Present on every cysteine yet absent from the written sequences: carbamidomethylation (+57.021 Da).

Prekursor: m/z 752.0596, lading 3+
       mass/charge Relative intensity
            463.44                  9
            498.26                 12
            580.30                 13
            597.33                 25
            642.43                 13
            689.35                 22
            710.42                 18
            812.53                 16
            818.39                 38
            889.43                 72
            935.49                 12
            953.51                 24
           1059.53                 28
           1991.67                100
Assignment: QAVVQAIQDLEGIAETTNEPK
Chance of being right: 0.90
Molecular formula: C96H160N26O36 | Precursor mass error: +3.6 ppm | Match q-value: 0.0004 | Measured neutral mass: 2253.157 Da | Peptide ends: one end was not made by the enzyme | Residues the ladder does not order: Q1-A6, Q8-D9, L10-E11, G12-I13, T16-K21
Assigned peaks: {"889.43": "y8", "818.39": "y7", "1059.53": "y10", "597.33": "b6", "953.51": "b9", "689.35": "y6", "710.42": "b7", "580.30": "b6-NH3", "935.49": "b9-H2O"}

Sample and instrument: Sample organism: Arabidopsis thaliana. Sample details: strain: Col-0; time: 2.5 weeks growth; medium: soil, 16 hour photoperiod. Proteins were digested with trypsin. The instrument in this experiment was Q Exactive.